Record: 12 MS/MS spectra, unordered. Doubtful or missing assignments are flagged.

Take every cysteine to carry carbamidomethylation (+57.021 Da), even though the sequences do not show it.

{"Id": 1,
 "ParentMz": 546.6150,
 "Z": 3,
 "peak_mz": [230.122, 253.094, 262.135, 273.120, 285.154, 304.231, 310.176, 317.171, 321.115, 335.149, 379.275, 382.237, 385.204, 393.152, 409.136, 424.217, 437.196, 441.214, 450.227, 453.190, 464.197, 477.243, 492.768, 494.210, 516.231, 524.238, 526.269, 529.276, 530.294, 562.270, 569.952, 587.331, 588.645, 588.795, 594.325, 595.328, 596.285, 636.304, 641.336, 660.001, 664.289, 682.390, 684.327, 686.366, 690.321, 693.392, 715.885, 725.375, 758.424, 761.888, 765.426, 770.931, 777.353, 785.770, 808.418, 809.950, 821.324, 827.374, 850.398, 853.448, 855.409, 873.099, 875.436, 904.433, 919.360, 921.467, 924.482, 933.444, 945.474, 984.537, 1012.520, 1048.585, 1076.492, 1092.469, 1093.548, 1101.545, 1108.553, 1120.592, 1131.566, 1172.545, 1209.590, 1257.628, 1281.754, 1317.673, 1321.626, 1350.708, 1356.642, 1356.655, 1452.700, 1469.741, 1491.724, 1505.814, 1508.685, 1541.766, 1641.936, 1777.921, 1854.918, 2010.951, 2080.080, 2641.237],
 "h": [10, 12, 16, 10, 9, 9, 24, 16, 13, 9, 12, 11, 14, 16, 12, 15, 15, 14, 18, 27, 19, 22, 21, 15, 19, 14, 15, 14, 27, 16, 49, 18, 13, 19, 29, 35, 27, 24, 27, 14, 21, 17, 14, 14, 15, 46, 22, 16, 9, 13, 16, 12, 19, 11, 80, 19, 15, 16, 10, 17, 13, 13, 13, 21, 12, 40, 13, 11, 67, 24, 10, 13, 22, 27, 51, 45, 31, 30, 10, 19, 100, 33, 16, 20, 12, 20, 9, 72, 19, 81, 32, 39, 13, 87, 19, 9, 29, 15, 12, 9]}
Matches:
- PAIFTYHDVGLNYK 0.99
Intensity explained: 32%
What each peak is:
285.154,internal-GLN
310.176,y2
424.217,y3
530.294,b5
594.325,y5
596.285,y10-H2O^2
693.392,y6
761.888,y13-H2O^2
808.418,y7
945.474,y8
1101.545,b10
1108.553,y9
1209.590,y10
1356.655,y11
1452.700,y12-NH3
1469.741,y12
1491.724,b13

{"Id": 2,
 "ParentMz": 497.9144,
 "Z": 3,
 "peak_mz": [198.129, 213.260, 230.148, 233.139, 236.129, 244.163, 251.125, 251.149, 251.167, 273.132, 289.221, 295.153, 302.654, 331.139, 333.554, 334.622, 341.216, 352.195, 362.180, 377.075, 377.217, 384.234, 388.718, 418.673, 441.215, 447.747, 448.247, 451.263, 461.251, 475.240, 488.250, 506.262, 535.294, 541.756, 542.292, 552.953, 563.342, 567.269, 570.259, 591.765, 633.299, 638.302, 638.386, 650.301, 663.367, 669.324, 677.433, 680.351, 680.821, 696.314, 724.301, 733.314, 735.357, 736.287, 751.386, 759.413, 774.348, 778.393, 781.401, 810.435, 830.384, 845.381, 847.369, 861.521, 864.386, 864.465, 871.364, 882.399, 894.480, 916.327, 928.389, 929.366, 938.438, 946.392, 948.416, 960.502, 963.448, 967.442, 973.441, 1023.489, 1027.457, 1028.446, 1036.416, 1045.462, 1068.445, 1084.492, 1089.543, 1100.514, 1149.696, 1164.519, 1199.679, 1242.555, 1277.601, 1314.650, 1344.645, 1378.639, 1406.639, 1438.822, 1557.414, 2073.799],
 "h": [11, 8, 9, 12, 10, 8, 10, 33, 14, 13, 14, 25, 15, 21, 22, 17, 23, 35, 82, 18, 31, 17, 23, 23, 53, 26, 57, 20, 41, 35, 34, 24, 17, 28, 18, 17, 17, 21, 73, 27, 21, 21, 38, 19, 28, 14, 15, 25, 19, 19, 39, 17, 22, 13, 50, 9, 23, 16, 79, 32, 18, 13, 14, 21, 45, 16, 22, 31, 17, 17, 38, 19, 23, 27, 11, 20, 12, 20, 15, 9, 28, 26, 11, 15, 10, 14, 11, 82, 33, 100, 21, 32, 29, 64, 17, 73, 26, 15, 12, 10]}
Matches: unassigned

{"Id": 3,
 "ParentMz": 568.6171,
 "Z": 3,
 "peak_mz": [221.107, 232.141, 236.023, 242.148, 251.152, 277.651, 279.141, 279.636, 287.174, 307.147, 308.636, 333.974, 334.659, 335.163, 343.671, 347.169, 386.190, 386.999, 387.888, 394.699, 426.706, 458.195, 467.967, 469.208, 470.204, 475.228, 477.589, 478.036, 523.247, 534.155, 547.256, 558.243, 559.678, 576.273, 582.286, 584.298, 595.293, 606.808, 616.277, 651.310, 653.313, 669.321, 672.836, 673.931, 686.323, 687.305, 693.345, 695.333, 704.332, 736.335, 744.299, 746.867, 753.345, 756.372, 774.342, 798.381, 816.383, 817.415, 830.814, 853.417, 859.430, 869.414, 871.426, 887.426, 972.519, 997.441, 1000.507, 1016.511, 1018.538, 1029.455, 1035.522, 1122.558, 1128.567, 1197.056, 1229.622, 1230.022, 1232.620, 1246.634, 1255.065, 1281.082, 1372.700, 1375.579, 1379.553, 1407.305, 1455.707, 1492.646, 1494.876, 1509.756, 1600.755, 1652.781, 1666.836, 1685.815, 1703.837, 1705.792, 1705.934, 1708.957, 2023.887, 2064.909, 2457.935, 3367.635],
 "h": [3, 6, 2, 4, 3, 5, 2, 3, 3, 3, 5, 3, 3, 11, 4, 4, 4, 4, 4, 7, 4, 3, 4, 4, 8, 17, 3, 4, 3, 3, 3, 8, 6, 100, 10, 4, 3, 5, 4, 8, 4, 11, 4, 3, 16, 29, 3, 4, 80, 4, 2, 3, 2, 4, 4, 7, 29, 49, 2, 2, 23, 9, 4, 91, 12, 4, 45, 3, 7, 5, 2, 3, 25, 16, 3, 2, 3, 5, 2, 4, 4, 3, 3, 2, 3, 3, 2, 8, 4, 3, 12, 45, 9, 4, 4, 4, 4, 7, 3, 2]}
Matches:
- GHHHLSFALQTQN[+0.9840]GR 0.99
Intensity explained: 69%
What each peak is:
232.141,y2
242.148,internal-LQ
251.152,internal-HL
279.636,y5-H2O^2
335.163,b6^2
343.671,y6-H2O^2
347.169,y3
458.195,y4-NH3
469.208,b4
475.228,y4
576.273,y5
582.286,b5
606.808,b11-NH3^2
651.310,b6-H2O
669.321,b6
686.323,y6-H2O
687.305,y6-NH3
704.332,y6
746.867,y13-NH3^2
756.372,b14-H2O^2
798.381,b7-H2O
816.383,b7
817.415,y7
859.430,a8
869.414,b8-H2O
871.426,y8-NH3
887.426,b8
972.519,a9
1000.507,b9
1035.522,y9
1122.558,y10
1128.567,b10
1229.622,b11
1372.700,y12
1509.756,y13
1703.837,p

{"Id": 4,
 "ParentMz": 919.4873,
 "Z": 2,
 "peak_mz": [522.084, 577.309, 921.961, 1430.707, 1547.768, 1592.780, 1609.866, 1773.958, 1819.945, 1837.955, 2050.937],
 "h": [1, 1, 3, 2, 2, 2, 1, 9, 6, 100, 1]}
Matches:
- HSGPVVAM[+15.9949]VWEGLNVVK 0.60
What each peak is:
577.309,b6
1592.780,b15
1837.955,p

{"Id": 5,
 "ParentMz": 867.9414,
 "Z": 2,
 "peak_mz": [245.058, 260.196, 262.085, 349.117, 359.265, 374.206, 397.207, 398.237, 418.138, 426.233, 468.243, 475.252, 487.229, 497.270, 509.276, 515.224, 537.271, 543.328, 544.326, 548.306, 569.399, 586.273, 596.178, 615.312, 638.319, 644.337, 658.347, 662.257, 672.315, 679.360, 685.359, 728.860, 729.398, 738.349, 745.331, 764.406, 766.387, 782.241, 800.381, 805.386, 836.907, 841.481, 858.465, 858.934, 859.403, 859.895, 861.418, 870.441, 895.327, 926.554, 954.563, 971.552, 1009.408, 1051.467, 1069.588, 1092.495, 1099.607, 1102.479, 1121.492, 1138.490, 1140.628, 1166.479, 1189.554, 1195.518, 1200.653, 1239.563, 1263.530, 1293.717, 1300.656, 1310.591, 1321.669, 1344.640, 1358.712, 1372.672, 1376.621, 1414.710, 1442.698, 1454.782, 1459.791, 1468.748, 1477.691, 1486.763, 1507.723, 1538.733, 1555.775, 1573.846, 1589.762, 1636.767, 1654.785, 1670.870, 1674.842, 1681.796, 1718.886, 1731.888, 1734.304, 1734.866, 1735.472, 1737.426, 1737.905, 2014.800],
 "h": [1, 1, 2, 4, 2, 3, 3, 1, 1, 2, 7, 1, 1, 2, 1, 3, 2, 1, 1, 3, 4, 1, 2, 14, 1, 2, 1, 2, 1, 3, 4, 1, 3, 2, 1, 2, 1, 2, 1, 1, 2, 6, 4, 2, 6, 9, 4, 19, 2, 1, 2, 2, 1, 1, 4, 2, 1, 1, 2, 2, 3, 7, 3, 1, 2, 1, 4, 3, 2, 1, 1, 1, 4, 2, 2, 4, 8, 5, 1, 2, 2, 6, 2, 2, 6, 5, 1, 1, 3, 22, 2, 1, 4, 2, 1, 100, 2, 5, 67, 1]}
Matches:
- TFEHM[+15.9949]FEEVPIVIK 0.90
Intensity explained: 33%
What each peak is:
260.196,y2
359.265,y3
487.229,a4
515.224,b4
569.399,y5
662.257,b5
679.360,y11^2
738.349,b12^2
745.331,b6-CH4SO
858.934,p-H2O^2
926.554,y8
1102.479,b9-CH4SO
1138.490,a9
1166.479,b9
1263.530,b10
1293.717,y11-CH4SO
1376.621,b11
1468.748,y12-H2O
1486.763,y12
1734.866,p

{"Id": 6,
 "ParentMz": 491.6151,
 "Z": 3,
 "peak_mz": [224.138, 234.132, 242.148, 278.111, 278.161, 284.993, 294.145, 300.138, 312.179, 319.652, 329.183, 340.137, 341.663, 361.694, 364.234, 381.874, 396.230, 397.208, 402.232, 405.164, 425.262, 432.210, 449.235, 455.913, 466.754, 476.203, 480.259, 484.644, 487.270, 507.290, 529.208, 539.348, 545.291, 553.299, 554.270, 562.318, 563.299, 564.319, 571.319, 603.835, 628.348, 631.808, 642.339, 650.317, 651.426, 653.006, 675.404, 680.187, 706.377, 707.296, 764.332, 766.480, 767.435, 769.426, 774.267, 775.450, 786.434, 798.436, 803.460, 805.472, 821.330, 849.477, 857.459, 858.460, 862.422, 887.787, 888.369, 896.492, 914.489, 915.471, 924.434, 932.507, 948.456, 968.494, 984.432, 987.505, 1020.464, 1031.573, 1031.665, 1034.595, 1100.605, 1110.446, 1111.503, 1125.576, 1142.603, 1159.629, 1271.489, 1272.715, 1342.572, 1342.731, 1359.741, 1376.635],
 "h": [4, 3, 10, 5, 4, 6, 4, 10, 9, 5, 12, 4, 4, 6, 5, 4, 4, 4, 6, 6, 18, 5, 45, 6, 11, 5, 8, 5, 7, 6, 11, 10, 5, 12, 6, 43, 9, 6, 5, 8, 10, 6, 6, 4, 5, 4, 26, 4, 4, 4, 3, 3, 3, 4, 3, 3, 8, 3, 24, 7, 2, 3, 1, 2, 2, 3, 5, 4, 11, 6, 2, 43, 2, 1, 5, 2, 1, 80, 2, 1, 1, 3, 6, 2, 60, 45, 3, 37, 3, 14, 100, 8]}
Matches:
- LSLQVEQLLHHR 0.99
Intensity explained: 67%
What each peak is:
242.148,internal-LQ
312.179,y2
329.183,internal-SLQ
364.234,internal-LLH
402.232,y6^2
432.210,y3-NH3
449.235,y3
466.754,y7^2
507.290,y8-H2O^2
545.291,y4-NH3
562.318,y4
571.319,y9-H2O^2
628.348,y10-NH3^2
675.404,y5
786.434,y6-NH3
798.436,b7
803.460,y6
914.489,y7-H2O
915.471,y7-NH3
932.507,y7
1031.573,y8
1142.603,y9-NH3
1159.629,y9
1272.715,y10
1342.731,y11-NH3
1359.741,y11

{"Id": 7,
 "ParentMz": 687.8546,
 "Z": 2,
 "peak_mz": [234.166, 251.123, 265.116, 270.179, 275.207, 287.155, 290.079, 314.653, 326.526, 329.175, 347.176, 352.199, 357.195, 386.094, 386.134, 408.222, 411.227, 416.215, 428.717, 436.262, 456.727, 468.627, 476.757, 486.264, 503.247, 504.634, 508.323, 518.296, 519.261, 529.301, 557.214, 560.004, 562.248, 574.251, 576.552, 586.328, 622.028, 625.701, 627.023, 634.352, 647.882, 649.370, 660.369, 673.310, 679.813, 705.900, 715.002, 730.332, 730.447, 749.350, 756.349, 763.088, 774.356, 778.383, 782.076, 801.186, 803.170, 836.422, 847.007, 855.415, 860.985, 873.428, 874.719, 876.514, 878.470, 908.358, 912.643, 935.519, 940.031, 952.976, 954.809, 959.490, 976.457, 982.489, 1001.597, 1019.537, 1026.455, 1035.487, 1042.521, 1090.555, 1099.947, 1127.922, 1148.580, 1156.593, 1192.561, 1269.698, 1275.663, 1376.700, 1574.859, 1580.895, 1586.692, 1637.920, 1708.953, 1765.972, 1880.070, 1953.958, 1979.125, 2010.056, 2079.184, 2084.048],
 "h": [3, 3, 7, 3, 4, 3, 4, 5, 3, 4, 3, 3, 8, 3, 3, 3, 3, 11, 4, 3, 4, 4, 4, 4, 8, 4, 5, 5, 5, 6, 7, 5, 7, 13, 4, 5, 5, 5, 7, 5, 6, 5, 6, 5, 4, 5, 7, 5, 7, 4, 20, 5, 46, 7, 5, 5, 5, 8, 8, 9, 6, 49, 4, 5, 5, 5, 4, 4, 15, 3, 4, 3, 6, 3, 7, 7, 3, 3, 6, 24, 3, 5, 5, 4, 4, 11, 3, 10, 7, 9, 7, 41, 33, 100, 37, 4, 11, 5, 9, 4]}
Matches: unidentified

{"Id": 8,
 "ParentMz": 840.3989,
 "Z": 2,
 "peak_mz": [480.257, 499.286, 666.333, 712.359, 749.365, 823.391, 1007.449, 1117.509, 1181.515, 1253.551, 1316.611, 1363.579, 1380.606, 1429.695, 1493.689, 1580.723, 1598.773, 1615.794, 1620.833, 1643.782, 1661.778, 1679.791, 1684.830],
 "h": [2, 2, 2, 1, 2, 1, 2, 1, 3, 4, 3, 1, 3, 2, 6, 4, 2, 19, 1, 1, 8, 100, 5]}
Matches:
- VSLQASSGHM[+15.9949]WGTFR 0.90
Intensity explained: 75%
What each peak is:
480.257,y4
499.286,b5
666.333,y5
712.359,b8-H2O
1007.449,y8
1117.509,y10-CH4SO
1181.515,y10
1316.611,y12-CH4SO
1363.579,y12-NH3
1380.606,y12
1429.695,y13-CH4SO
1493.689,y13
1580.723,y14
1679.791,p

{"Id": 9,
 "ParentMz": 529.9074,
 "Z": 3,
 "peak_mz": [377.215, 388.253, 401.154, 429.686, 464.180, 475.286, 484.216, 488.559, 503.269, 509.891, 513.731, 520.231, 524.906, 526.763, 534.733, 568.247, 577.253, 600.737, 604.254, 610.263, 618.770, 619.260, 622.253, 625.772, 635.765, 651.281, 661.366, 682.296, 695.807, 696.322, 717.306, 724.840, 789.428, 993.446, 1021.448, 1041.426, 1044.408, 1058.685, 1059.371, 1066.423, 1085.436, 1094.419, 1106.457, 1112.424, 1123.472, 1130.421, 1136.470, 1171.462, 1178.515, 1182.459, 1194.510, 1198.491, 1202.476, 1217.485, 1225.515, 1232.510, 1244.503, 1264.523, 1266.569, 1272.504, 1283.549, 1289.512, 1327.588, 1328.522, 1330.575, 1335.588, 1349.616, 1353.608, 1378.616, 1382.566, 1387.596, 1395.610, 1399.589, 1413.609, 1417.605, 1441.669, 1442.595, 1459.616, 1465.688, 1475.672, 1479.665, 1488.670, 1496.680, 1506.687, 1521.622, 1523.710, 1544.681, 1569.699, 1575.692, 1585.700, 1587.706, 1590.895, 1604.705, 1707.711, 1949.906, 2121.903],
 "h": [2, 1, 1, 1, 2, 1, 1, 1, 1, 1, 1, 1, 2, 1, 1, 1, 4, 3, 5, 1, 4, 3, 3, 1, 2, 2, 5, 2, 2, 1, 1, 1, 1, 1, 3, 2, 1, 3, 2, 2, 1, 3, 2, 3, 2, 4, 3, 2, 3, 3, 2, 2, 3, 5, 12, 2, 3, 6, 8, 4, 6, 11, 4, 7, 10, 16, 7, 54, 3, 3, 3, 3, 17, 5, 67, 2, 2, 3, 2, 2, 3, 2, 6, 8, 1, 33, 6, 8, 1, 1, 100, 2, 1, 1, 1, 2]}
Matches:
- GISLNM[+15.9949]EQWSQLK and a calcium ion in place of two protons (+37.947 Da), position not fixed by the fragments 0.90
What each peak is:
388.253,y3
475.286,y4
600.737,y9-NH3^2
661.366,y5
789.428,y6
1085.436,y8-H2O
1136.470,b10-CH4SO
1182.459,b10-H2O
1217.485,y9
1264.523,b11-CH4SO
1266.569,y10-CH4SO
1328.522,b11
1330.575,y10
1353.608,y11-CH4SO
1399.589,y11-H2O
1417.605,y11
1587.706,p

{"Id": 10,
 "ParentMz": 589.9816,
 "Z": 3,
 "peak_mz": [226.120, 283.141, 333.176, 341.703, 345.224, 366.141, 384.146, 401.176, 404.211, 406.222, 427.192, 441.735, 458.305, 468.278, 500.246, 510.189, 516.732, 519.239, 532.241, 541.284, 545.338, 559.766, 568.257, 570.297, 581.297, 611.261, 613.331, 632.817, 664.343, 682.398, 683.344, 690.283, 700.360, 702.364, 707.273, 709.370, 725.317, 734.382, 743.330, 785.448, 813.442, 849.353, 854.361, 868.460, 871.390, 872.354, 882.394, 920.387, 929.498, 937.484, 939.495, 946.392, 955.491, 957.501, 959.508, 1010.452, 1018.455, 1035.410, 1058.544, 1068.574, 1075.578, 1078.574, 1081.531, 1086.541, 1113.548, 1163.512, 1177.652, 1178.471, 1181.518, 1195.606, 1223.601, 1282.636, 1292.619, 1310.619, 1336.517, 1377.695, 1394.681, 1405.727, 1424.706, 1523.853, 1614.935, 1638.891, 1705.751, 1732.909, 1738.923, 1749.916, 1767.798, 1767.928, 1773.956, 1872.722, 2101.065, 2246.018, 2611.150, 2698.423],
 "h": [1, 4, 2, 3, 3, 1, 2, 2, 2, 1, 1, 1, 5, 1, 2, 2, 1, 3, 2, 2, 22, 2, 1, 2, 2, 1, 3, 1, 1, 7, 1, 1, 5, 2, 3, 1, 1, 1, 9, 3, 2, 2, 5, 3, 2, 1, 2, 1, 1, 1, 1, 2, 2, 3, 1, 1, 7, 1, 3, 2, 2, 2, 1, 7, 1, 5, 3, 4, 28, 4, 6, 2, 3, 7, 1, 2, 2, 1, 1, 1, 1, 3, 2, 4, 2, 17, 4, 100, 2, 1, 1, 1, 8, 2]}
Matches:
- EDRVISLSGEHSIIGR 0.99
Intensity explained: 55%
What each peak is:
341.703,y6^2
345.224,y3
384.146,b3-NH3
401.176,b3
406.222,y7^2
441.735,b8-H2O^2
458.305,y4
500.246,b4
545.338,y5
613.331,b5
682.398,y6
683.344,b6-NH3
700.360,b6
785.448,a7
813.442,b7
868.460,y8
929.498,a9
937.484,y9-H2O
939.495,b9-H2O
955.491,y9
957.501,b9
1058.544,a10
1068.574,y10
1086.541,b10
1195.606,a11
1223.601,b11
1282.636,a12
1292.619,b12-H2O
1310.619,b12
1523.853,y14
1638.891,y15
1767.928,p

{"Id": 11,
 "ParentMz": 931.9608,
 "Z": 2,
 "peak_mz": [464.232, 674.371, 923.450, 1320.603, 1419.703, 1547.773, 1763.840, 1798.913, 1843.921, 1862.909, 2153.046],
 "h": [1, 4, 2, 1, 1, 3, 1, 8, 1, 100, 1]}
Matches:
- VSEGAIDM[+15.9949]QNKPITSEK 0.90
Intensity explained: 91%
What each peak is:
464.232,y4
674.371,y6
923.450,p-NH3^2
1419.703,y12
1547.773,y14
1763.840,y16
1862.909,p

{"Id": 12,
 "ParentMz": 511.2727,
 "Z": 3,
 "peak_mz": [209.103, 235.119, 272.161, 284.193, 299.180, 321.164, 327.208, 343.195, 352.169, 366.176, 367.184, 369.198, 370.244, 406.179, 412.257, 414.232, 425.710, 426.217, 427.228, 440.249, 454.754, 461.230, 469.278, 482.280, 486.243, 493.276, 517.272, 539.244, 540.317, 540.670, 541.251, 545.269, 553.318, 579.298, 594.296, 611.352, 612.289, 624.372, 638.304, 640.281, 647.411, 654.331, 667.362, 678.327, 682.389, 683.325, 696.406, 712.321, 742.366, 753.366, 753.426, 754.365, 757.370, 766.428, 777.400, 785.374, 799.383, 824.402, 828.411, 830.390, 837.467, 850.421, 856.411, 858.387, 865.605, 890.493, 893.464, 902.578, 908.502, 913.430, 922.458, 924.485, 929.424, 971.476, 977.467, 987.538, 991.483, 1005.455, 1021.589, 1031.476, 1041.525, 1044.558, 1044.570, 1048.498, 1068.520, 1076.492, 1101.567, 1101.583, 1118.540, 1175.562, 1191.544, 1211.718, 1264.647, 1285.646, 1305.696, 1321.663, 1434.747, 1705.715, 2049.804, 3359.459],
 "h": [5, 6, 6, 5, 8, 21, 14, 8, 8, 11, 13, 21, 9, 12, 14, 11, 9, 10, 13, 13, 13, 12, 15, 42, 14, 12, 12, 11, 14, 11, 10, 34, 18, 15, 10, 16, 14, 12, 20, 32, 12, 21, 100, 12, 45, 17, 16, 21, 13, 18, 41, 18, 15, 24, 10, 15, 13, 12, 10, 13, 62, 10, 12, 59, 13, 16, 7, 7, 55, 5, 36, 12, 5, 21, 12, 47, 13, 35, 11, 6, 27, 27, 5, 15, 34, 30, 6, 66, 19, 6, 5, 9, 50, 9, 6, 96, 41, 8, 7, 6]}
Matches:
- PLGYGGPHAAFFAVK 0.99
Intensity explained: 29%
What each peak is:
425.710,b9^2
461.230,b10^2
517.272,a6
545.269,b6
611.352,y5
682.389,y6
753.426,y7
850.421,b9
890.493,y8
987.538,y9
1044.558,y10
1068.520,b11
1101.583,y11
1264.647,y12
1321.663,y13
1434.747,y14

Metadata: The sample was obtained from Mus musculus. The proteins underwent trypsin digestion. Measurements were performed with timsTOF Pro as the instrument. Fragments with a clear isotope pattern were recalculated as singly charged ions.